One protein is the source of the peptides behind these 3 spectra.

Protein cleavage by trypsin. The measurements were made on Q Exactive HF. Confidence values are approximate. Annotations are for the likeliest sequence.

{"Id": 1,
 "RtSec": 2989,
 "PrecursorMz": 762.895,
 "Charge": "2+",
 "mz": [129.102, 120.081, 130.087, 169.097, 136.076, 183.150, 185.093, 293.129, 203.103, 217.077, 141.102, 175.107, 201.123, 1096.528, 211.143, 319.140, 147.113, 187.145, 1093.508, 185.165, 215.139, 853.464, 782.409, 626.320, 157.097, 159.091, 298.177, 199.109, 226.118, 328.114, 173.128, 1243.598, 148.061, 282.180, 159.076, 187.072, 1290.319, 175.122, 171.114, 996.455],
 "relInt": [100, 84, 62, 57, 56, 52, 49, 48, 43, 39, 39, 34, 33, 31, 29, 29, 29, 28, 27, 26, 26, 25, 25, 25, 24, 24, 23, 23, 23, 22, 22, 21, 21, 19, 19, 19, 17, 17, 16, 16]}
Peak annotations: y1 148.061 | y6 626.320 | y8 782.409 | y9 853.464 | y11 1096.528 | y12 1243.598 | b2 169.097 | b3 282.180 | a2 141.102 | Imm-F 120.081
Top candidate: APLFNEAGVGPPARE (99%)

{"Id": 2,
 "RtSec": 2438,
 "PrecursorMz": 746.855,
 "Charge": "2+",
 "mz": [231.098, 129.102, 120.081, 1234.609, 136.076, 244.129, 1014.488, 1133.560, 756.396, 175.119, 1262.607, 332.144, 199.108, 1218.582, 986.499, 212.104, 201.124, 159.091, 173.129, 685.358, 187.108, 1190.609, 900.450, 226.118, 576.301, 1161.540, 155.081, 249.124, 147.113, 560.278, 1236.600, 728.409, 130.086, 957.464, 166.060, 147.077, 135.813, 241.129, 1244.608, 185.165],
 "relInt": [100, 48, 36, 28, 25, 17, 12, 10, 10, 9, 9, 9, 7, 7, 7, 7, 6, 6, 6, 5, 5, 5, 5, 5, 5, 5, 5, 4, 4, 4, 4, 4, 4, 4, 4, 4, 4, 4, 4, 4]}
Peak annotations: y2 231.098 | y3 332.144 | b6 685.358 | b7 756.396 | b9 900.450 | b10 957.464 | b11 1014.488 | b13 1262.607 | b2-H2O 155.081 | b13-H2O 1244.608 | a11 986.499 | a13 1234.609 | internal TP 199.108 | internal FT 249.124 | Imm-F 120.081
Top candidate: TARENLAGSGGFTPD (99%)

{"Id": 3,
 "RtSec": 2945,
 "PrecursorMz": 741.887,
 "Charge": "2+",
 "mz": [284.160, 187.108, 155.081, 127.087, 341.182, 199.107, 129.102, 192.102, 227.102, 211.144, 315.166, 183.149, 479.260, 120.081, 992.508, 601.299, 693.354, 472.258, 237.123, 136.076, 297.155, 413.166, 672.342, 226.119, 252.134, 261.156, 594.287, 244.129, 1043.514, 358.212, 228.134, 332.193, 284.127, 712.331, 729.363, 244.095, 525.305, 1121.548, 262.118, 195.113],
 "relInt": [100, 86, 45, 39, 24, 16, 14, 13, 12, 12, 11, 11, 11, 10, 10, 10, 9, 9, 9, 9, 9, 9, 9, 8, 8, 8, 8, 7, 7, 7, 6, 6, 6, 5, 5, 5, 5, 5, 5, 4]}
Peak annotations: y2 187.108 | y3 284.160 | y4 341.182 | b2 244.129 | b3 315.166 | b5 525.305 | b10 1043.514 | b2-H2O 226.119 | b2-NH3 227.102 | b3-H2O 297.155 | internal GP-CO 127.087 | internal GP 155.081 | internal PL-CO 183.149 | internal PP 195.113 | internal PL 211.144 | internal AGV 228.134 | internal NE 244.095 | internal GPP 252.134 | internal FN 262.118 | internal PLF 358.212 | internal PLFN 472.258 | internal PLFNE 601.299 | Imm-F 120.081
Top candidate: DKAPLFNEAGVGPPA (90%)

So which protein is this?
Hydrophobic surface binding protein A (NFIA_004090, A1DK14, Neosartorya fischeri).

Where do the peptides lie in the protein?
TARENLAGSGGFTPD (70-84), DKAPLFNEAGVGPPA (109-123), APLFNEAGVGPPARE (111-125).

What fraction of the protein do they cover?
They account for 32 of the protein's 172 residues (19%).